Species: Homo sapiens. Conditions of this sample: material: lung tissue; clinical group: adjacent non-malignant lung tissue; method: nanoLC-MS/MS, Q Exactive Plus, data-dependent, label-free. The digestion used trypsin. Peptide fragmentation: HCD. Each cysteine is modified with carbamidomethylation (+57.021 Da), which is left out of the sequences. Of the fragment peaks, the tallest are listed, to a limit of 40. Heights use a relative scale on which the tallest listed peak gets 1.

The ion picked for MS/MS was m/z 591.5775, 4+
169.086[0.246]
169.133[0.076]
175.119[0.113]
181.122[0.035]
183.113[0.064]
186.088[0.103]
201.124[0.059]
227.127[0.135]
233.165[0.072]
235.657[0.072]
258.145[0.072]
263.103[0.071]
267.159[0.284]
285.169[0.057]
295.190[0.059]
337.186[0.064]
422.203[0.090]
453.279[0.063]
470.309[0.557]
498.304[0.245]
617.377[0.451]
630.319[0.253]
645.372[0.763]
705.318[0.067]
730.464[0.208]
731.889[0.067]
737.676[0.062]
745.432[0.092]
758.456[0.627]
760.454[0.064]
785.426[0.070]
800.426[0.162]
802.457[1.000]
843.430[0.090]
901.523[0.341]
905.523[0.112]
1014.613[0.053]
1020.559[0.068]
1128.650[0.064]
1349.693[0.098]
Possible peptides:
1) RDILFLFDGSANLVGQFPVVR (99%)
Modified residues: none | Molecular formula: C110H171N29O29 | Calculated monoisotopic mass: 2362.2798 Da | Intensity explained: 72% | Bond coverage: 13 of 20 | Source protein: Collagen alpha-3(VI) chain (COL6A3, P12111) | Location: 836-856 | Organism: Homo sapiens | Precursor neutral mass: 2362.281 Da | Order not fixed by the main ion series: R1-L4, G9-A11, P18-V20
Explained peaks: y_1 at 175.12, int(AN) at 186.09, y_4++ at 235.66, int(FD) at 263.10, y_4-NH3 at 453.28, y_4 at 470.31, b_4 at 498.30, y_5 at 617.38, b_5 at 645.37, a_6 at 730.46, b_13++ at 731.89, y_6 at 745.43, b_6 at 758.46, y_7-NH3 at 785.43, y_7 at 802.46, y_8 at 901.52, b_7 at 905.52, y_9 at 1014.61, b_8 at 1020.56, y_10 at 1128.65, b_12 at 1349.69